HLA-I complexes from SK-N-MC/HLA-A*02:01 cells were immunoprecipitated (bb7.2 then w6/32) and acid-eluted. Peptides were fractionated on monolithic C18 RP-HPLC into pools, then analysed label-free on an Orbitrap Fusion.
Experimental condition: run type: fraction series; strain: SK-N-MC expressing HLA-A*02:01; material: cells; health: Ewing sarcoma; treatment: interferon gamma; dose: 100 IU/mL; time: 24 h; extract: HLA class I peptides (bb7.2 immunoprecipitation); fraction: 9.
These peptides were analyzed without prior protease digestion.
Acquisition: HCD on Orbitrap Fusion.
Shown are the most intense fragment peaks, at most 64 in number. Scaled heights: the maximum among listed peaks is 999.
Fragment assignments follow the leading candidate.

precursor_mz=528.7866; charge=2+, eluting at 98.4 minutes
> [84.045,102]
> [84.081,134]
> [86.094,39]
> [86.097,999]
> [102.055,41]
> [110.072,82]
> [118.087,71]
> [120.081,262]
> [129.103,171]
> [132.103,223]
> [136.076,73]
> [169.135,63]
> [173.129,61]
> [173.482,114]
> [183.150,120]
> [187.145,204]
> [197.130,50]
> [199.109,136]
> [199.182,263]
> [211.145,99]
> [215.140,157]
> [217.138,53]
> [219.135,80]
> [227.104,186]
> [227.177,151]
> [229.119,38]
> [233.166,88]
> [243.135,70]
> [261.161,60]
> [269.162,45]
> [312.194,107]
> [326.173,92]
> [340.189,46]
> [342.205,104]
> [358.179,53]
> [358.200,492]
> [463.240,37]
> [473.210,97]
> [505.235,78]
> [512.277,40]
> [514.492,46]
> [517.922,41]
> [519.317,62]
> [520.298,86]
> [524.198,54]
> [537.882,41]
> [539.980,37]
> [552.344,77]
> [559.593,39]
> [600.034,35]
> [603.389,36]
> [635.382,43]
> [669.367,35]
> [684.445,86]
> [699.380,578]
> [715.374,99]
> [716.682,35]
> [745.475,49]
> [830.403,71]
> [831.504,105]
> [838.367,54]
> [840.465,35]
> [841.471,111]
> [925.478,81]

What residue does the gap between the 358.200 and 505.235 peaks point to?
Gap 147.035: methionine (M) with oxidation, residue mass 147.035.

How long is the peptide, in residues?
Length: 9 residues.

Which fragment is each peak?
86.10	L/I immonium
699.38	b6
358.20	y3
199.18	a2
132.10	y1
227.10	internal-PE
227.18	b2
199.11	internal-PE-CO
183.15	internal-PL-CO
342.21	b3
84.05	E-H2O immonium
715.37	y6
211.15	internal-PL
473.21	internal-DPLM(ox)
326.17	internal-LDP
925.48	b8
505.24	y4
552.34	b5
830.40	y7
243.14	y2-H2O
358.18	internal-PLM(ox)
340.19	y3-H2O
635.38	b6-CH4SO
102.06	E immonium
229.12	internal-LD

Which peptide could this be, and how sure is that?
LLDPLM(ox)PEL (99%)

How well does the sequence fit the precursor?
Error +1.3 ppm vs. calculated m/z 528.7859.

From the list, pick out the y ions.
y1, y3, y4, y6 and y7.

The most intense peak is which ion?
m/z 86.097, ion L/I immonium, the immonium ion of leucine or isoleucine.